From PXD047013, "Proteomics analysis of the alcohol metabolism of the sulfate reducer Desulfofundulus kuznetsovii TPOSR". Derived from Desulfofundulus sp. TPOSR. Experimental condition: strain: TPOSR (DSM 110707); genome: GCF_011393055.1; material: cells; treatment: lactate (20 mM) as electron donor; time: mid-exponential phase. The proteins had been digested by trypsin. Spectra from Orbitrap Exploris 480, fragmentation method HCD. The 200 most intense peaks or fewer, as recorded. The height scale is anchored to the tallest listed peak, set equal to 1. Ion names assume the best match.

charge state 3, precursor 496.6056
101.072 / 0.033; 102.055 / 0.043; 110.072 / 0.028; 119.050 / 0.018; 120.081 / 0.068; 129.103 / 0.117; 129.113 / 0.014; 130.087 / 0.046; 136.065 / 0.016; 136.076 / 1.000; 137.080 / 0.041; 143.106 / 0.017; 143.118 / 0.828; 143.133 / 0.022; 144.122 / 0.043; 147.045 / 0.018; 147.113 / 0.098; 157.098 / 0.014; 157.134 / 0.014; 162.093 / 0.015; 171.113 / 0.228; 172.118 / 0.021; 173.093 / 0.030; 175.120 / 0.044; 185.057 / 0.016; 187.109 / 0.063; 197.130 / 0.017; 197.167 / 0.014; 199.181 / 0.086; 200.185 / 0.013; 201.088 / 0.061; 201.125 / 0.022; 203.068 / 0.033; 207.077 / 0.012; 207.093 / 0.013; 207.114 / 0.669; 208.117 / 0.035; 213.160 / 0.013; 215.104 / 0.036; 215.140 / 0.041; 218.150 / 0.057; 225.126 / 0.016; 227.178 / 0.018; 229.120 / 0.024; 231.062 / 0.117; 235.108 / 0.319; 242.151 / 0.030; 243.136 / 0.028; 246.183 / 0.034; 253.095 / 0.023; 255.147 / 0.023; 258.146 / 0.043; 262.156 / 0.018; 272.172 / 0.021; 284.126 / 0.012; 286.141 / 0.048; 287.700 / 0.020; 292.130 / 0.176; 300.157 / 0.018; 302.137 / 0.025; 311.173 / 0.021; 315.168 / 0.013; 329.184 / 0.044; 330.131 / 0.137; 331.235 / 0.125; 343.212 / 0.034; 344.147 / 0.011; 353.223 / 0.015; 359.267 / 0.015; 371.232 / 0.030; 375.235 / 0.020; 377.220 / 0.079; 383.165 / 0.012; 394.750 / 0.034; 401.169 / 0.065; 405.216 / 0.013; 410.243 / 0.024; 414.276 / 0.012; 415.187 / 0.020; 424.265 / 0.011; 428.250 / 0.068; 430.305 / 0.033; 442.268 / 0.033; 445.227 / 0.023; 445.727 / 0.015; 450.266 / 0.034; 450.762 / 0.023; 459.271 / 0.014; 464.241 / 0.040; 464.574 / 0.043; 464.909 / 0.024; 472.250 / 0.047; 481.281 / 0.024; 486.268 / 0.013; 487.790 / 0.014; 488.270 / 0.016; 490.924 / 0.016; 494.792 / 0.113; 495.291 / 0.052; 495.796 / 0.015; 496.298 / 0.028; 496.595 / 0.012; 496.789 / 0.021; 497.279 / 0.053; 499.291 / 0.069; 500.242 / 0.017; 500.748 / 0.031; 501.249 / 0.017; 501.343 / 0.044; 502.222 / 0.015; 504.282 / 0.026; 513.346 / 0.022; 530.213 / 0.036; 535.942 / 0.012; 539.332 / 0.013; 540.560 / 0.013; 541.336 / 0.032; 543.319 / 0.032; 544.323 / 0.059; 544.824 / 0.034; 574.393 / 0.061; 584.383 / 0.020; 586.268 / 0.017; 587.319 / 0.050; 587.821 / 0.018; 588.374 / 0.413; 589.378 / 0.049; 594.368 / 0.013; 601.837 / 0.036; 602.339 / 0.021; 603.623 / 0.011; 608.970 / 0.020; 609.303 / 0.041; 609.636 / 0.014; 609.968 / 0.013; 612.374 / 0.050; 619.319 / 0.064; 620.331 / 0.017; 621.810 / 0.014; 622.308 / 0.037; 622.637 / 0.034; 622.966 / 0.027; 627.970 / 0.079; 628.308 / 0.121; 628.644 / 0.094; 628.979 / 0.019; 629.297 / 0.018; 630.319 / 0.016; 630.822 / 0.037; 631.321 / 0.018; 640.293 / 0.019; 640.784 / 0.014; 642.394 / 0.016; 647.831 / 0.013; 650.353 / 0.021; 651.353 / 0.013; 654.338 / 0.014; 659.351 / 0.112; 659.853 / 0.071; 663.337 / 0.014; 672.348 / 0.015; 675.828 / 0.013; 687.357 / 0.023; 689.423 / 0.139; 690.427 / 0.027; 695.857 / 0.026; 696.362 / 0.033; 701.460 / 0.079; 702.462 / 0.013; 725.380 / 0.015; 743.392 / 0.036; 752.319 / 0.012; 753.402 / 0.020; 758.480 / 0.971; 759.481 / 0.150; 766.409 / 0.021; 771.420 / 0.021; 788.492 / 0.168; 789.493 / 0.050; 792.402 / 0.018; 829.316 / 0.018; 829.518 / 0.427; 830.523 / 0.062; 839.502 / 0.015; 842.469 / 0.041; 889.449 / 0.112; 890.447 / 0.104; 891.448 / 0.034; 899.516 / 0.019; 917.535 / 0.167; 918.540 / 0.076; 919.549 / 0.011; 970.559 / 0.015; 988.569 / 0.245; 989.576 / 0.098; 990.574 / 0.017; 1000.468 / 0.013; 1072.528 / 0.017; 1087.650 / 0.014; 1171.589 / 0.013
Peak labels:
m/z 147.113: y1
m/z 246.183: y2
m/z 359.267: y3
m/z 574.393: y5
m/z 287.700: y5(2+)
m/z 689.423: y6
m/z 788.492: y7
m/z 394.750: y7(2+)
m/z 917.535: y8
m/z 459.271: y8(2+)
m/z 988.569: y9
m/z 494.792: y9(2+)
m/z 1087.650: y10
m/z 544.323: y10(2+)
m/z 601.837: y11(2+)
m/z 659.351: y12(2+)
m/z 171.113: b2
m/z 286.141: b3
m/z 401.169: b4
m/z 500.242: b5
m/z 129.103: y1-H2O
m/z 130.087: y1-NH3
m/z 899.516: y8-H2O
m/z 450.266: y8-H2O(2+)
m/z 450.762: y8-NH3(2+)
m/z 970.559: y9-H2O
m/z 650.353: y12-H2O(2+)
m/z 143.118: a2
m/z 258.146: a3
m/z 284.126: int(VDS-H2O)
m/z 300.157: int(VAE)
m/z 302.137: int(VDS)
m/z 330.131: int(DDV)
m/z 344.147: int(LDD)
m/z 415.187: int(DVAE)
m/z 102.055: imm. E
m/z 144.122: a2+i
m/z 172.118: b2+i
m/z 495.291: y9(2+)+i
m/z 495.796: y9(2+)+2i
m/z 544.824: y10(2+)+i
m/z 602.339: y11(2+)+i
m/z 659.853: y12(2+)+i
m/z 690.427: y6+i
m/z 789.493: y7+i
m/z 918.540: y8+i
m/z 919.549: y8+2i
m/z 989.576: y9+i
m/z 990.574: y9+2i
Proposed peptides:
* GLDDVAEVDSKLVK: 99%
PTMs: none; Mass error: +4.8 ppm; Matched intensity: 30%; Bond coverage: 11 of 13; Measured neutral mass: 1486.795 Da; Stretches of unproven order: G1-L2, S10-K11
Likely co-fragmented peptide: YAGISAVLAK/2 at m/z 496.80, with y2 218.150, b2 235.108, b3 292.130, y3 331.235, b4 405.216, y4 430.305, y5 501.343, y6 588.374, y7 701.460, y8 758.480, y9 829.518